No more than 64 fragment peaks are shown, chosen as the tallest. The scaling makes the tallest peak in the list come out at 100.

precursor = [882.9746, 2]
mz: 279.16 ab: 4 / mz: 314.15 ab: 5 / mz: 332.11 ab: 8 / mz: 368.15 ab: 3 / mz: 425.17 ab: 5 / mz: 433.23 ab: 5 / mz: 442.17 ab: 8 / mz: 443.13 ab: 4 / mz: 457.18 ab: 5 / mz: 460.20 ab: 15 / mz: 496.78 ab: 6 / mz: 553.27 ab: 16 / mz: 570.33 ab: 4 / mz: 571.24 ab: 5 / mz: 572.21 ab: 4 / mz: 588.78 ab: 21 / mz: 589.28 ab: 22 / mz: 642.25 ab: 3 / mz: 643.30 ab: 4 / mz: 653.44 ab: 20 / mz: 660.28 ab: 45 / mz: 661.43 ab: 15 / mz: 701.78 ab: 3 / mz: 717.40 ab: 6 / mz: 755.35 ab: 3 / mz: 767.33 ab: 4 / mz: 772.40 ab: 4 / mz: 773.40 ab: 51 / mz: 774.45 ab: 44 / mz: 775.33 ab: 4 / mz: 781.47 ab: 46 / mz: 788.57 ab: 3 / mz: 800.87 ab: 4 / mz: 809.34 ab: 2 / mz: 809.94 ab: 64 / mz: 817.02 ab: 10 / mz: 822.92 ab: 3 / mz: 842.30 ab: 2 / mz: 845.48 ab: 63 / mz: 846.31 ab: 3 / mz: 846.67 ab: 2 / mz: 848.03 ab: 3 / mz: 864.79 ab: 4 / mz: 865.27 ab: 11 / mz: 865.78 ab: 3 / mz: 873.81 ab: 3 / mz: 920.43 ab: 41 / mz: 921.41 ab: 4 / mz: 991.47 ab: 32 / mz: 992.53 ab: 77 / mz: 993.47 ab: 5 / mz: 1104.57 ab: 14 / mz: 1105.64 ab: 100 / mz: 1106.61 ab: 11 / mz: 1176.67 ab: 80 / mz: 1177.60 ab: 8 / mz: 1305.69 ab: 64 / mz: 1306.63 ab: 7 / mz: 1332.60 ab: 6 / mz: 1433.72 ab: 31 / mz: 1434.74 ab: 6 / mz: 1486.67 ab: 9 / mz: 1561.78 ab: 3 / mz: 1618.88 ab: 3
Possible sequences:
* (tmtpro)-QDLLAFLAEQQGQ (0.99)
PTMs: a TMTpro tag on the N-terminus; Calculated monoisotopic mass: 1763.9379 Da; Mass error: -1.8 ppm; Intensity explained: 68%; Bonds covered: 11 of 12; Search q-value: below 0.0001; Source protein: Cystathionine beta-synthase (KY5_3275c, A0A291Q9Y4); Position in protein: 451-463; Organism: Streptomyces formicae; Observed mass: 1763.935 Da
Assigned peaks:
* 314.15 = y3-H2O
* 332.11 = y3
* 433.23 = b1
* 442.17 = y4-H2O
* 460.20 = y4
* 571.24 = y5-H2O
* 589.28 = y5
* 642.25 = y6-H2O
* 660.28 = y6
* 755.35 = y7-H2O
* 773.40 = y7
* 845.48 = b5
* 846.31 = b5+i
* 920.43 = y8
* 921.41 = y8+i
* 991.47 = y9
* 992.53 = b6
* 993.47 = b6+i
* 1104.57 = y10
* 1105.64 = b7
* 1106.61 = b7+i
* 1176.67 = b8
* 1177.60 = b8+i
* 1305.69 = b9
* 1306.63 = b9+i
* 1332.60 = y12
* 1433.72 = b10
* 1434.74 = b10+i
* 1561.78 = b11
* 1618.88 = b12

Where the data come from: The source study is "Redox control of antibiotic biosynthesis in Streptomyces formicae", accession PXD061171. Taxon: Streptomyces formicae. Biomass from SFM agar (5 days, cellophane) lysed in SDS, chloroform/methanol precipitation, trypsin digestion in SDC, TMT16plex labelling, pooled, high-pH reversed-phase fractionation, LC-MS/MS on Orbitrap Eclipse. Conditions of this sample: material: whole-cell biomass; medium: SFM agar; time: 5 days growth. Protein cleavage by trypsin. The mass spectrometer used was Orbitrap Eclipse, with CID as the fragmentation method. Fragment masses are of low resolution, good to about 0.5 m/z.